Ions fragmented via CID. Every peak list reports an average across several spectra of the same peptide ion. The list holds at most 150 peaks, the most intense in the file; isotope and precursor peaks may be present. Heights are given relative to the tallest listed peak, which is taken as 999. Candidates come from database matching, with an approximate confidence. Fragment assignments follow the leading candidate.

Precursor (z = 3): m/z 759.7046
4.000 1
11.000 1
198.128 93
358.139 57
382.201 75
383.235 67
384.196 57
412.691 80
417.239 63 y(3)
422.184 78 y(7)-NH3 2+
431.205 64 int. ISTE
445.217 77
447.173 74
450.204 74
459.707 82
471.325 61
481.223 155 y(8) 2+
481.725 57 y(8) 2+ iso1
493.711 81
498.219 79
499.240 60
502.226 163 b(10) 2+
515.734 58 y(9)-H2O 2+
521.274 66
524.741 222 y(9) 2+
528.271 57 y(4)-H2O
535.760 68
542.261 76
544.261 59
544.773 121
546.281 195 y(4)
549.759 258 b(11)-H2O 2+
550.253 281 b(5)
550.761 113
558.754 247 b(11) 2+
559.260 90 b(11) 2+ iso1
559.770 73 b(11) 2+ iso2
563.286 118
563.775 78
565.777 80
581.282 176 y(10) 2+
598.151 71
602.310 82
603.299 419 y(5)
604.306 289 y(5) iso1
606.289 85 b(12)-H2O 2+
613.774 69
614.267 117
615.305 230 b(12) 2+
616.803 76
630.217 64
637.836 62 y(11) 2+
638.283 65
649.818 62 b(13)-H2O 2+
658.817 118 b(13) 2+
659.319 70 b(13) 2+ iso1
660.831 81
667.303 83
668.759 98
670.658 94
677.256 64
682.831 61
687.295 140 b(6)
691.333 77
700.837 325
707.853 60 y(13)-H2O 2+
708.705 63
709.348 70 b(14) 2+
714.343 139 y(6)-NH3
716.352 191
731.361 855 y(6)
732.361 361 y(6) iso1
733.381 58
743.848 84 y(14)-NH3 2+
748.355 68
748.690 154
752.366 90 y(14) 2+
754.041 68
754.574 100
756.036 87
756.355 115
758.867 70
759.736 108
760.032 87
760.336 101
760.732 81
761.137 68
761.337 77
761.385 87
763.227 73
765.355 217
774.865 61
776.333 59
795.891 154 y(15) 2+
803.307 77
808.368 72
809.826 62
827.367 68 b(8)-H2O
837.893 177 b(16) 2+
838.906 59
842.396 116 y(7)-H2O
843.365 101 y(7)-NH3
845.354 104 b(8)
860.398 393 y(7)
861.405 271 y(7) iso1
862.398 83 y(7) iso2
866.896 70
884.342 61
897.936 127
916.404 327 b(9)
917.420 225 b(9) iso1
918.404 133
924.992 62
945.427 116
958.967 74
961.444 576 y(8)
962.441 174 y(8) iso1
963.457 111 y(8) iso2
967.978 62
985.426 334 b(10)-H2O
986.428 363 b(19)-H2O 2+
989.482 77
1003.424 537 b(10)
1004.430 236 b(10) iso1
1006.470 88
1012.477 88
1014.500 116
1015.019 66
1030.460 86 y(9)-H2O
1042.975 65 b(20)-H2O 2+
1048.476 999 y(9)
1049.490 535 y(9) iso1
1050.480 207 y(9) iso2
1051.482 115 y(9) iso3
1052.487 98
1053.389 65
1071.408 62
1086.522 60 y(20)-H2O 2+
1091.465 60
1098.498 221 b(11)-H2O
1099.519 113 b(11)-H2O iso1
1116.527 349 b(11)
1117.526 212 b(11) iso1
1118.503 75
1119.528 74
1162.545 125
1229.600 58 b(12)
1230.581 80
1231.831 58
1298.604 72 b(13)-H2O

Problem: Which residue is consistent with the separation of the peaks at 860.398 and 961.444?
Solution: Difference 101.046, in line with threonine (T) (residue mass 101.048).

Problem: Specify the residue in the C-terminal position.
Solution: Arginine, symbol R.

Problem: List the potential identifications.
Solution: SYLADHSAASIISTEQGEELR [0.99]

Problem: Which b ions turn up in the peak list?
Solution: b5, b6, b8, b9, b10, b11, b12, b13, b14 and b16.

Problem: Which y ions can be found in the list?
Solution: y3, y4, y5, y6, y7, y8, y9, y10, y11, y14 and y15.

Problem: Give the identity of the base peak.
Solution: The peak at m/z 1048.476 is y(9): the last 9 residues (STEQGEELR), charge 1+.

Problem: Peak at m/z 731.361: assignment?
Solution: mz=731.361; ion=y(6); description=the last 6 residues (QGEELR), charge 1+